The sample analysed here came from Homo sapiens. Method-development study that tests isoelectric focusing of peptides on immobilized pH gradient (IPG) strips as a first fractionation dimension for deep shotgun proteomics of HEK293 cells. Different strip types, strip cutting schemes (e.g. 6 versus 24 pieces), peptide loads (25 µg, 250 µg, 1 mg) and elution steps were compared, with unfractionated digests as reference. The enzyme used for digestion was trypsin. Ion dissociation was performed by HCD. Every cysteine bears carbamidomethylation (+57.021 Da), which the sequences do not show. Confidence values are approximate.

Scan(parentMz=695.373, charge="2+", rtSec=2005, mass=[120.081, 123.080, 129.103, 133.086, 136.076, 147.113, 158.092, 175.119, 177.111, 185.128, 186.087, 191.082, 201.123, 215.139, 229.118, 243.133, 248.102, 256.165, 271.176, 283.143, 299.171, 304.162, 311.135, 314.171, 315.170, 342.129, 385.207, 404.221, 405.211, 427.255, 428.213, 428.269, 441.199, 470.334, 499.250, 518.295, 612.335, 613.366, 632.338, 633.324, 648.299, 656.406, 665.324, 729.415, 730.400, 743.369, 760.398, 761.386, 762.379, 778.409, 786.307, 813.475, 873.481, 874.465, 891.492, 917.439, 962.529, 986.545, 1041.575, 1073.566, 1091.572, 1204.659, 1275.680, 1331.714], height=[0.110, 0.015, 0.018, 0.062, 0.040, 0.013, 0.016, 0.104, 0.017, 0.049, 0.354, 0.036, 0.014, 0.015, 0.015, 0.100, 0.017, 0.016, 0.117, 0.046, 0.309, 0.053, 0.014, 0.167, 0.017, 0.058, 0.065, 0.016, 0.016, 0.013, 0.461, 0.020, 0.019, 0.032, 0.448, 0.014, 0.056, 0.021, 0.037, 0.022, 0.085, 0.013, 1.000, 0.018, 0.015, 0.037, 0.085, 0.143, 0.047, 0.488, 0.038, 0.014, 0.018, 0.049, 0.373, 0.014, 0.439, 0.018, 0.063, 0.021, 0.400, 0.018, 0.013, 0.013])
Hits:
  [Carbamyl]-AALEALLPYTER (confidence 99%)
Mods: carbamylation on the N-terminus
Elemental formula: C62H100N16O20
Calculated mass: 1388.7300 Da
Explained intensity: 85%
Backbone bonds with an ion: 9 of 11
Protein match: Transducin beta-like protein 3 (TBL3, Q12788)
Precursor neutral mass: 1388.731 Da
Residues whose order the peaks leave open: A1-A2, P8-Y9
Interpreted peaks:
mz,ion
136.08,Y immonium
158.09,a2
175.12,y1
185.13,int. AL
186.09,b2
215.14,int. LE-CO
243.13,int. LE
271.18,a3
299.17,b3
304.16,y2
314.17,int. ALE
385.21,int. ALEA
405.21,y3
427.26,int. LEAL
428.21,b4
499.25,b5
612.34,b6
648.30,y5-NH3
665.32,y5
760.40,y6-H2O
761.39,y6-NH3
778.41,y6
873.48,y7-H2O
874.47,y7-NH3
891.49,y7
962.53,y8
1073.57,y9-H2O
1091.57,y9
1204.66,y10